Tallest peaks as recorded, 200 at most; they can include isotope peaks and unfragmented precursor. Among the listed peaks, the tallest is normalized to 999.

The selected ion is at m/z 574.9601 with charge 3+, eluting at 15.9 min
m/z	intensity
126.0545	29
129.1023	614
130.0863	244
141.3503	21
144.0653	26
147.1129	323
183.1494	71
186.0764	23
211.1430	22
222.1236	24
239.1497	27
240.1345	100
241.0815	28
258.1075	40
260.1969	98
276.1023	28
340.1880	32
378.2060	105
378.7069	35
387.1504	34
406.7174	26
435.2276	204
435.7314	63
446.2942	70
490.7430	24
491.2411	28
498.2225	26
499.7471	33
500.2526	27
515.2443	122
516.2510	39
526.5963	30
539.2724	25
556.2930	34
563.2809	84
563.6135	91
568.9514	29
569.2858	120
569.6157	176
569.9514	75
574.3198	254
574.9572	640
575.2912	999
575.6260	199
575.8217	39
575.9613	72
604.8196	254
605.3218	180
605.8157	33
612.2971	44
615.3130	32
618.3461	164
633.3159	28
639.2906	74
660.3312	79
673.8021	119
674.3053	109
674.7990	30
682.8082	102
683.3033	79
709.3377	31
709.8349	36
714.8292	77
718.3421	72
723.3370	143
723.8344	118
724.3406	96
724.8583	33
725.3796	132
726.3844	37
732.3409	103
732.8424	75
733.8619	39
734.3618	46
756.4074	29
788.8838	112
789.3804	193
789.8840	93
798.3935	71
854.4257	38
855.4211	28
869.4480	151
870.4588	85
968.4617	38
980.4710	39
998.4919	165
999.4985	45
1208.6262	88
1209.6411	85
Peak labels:
* 129.10 = y1-H2O
* 130.09 = y1-NH3
* 147.11 = y1
* 183.15 = int(PI-CO)
* 211.14 = int(PI)
* 239.15 = b2-H2O
* 240.13 = b2-NH3
* 258.11 = int(QE)
* 260.20 = y2
* 340.19 = int(EPI)
* 378.21 = y7^2
* 378.71 = y7^2 isotope
* 387.15 = int(QEE)
* 406.72 = y8^2
* 435.23 = y9^2
* 435.73 = y9^2 isotope
* 446.29 = y4
* 490.74 = y10-H2O^2
* 491.24 = y10-NH3^2
* 498.22 = b4-NH3
* 499.75 = y10^2
* 500.25 = y10^2 isotope
* 515.24 = b4
* 516.25 = b4 isotope
* 556.29 = y11^2
* 568.95 = p-H2O^3
* 569.29 = p-NH3^3
* 569.62 = p-NH3^3 isotope
* 569.95 = p-NH3^3 2nd isotope
* 574.96 = p^3
* 575.29 = p^3 isotope
* 575.63 = p^3 2nd isotope
* 575.96 = p^3 3rd isotope
* 604.82 = y12^2
* 605.32 = y12^2 isotope
* 612.30 = b5
* 618.35 = y6
* 639.29 = b12^2
* 660.33 = y13-H2O^2
* 673.80 = b13-H2O^2
* 674.31 = b13-H2O^2 isotope
* 682.81 = b13^2
* 723.34 = b14-H2O^2
* 723.83 = b14-H2O^2 isotope
* 724.34 = b14-H2O^2 2nd isotope
* 724.86 = y14-H2O^2
* 725.38 = b6
* 726.38 = b6 isotope
* 732.34 = b14^2
* 732.84 = b14^2 isotope
* 733.86 = y14^2
* 734.36 = y14^2 isotope
* 788.88 = b15^2
* 789.38 = y15-NH3^2
* 789.88 = y15-NH3^2 isotope
* 854.43 = b7
* 869.45 = y9
* 870.46 = y9 isotope
* 968.46 = b9
* 980.47 = y10-H2O
* 998.49 = y10
* 999.50 = y10 isotope
* 1208.63 = y12
Peptide: KQEEPIEGGHGDSVIK, secure, 99%
PTMs: none
Theoretical neutral mass: 1721.8584 Da
Mass error: +0.0 ppm
Explained intensity: 85%
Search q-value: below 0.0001
Neutral mass: 1721.858 Da
Residues the ladder does not order: K1-Q2, G11-D12

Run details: Origin (species): Nezara viridula. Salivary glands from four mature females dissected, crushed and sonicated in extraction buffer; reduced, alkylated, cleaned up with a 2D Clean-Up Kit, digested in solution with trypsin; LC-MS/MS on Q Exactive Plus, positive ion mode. Experimental condition: material: salivary glands; sex and stage: mature female; extract: soluble protein extract, trypsin digest. The protein sample was treated with trypsin for digestion. Instrument = Q Exactive Plus.